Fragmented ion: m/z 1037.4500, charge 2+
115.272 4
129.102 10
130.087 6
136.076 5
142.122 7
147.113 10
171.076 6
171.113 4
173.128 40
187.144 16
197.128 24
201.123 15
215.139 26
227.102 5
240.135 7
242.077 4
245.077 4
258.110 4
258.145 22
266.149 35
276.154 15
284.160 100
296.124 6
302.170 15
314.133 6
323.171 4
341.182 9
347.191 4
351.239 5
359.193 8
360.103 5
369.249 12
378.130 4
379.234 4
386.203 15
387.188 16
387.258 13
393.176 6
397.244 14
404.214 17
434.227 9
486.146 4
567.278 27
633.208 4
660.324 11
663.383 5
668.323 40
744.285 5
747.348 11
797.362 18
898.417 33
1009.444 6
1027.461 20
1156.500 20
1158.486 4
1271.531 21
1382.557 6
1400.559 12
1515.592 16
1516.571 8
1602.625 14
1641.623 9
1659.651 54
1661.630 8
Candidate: LTSIGSDEDEETETYQEK - 99%
Chemical formula: C85H132N20O40 | Calculated monoisotopic mass: 2072.8910 Da | Precursor mass error: -2.7 ppm | Explained intensity: 78% | Cleavages seen: 16 of 17 | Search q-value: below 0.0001 | Residues whose order the peaks leave open: L1-T2
Annotated peaks: 129.102 = y1-H2O, 130.087 = y1-NH3, 136.076 = imm. Y, 147.113 = y1, 171.113 = internal-IG, 173.128 = internal-SI-CO, 187.144 = a2, 197.128 = b2-H2O, 201.123 = internal-SI, 215.139 = b2, 245.077 = internal-DE, 258.110 = internal-QE, 258.145 = y2-H2O, 276.154 = y2, 284.160 = b3-H2O, 302.170 = b3, 359.193 = internal-TSIG, 360.103 = internal-DED, 386.203 = y3-H2O, 387.188 = y3-NH3, 393.176 = internal-TYQ, 397.244 = b4-H2O, 404.214 = y3, 567.278 = y4, 668.323 = y5, 797.362 = y6, 898.417 = y7, 1009.444 = y8-H2O, 1027.461 = y8, 1156.500 = y9, 1158.486 = b11-H2O, 1271.531 = y10, 1382.557 = y11-H2O, 1400.559 = y11, 1515.592 = y12, 1602.625 = y13, 1641.623 = y14-H2O, 1659.651 = y14

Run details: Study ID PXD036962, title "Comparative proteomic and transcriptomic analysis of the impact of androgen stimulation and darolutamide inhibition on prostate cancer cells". The sample was obtained from Homo sapiens. Experimental condition: strain: VCaP; material: prostate cancer cell line. The proteins were cleaved with trypsin. How were the spectra acquired? On Q Exactive Plus, using HCD.